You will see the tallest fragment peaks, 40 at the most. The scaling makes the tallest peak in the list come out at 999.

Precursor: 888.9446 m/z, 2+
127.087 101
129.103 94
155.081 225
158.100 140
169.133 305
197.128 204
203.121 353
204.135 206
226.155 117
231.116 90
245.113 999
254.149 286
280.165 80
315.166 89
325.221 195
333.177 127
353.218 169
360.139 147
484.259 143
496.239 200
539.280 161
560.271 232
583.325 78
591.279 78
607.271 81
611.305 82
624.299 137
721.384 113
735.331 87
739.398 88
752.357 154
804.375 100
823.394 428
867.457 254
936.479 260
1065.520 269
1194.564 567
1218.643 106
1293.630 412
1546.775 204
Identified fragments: {"204.14": "y2", "333.18": "y3", "496.24": "y4", "624.30": "y5", "752.36": "y6", "823.39": "y7", "936.48": "y8", "1065.52": "y9", "1546.78": "y14", "231.12": "b2", "129.10": "y1-H2O", "315.17": "y3-H2O", "607.27": "y5-NH3", "735.33": "y6-NH3", "203.12": "a2"}
ID: MVAPVVDEIAQQYEGK (99%)
Modifications: none
Molecular formula: C78H125N19O26S
Theoretical neutral mass: 1775.8764 Da
Mass error: -1.0 ppm
Measured neutral mass: 1775.875 Da
Order taken from the database: M1-V2, A3-D7, G15-K16

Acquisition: Digestion protease: trypsin. Fragment spectra were generated by HCD and measured on Q Exactive.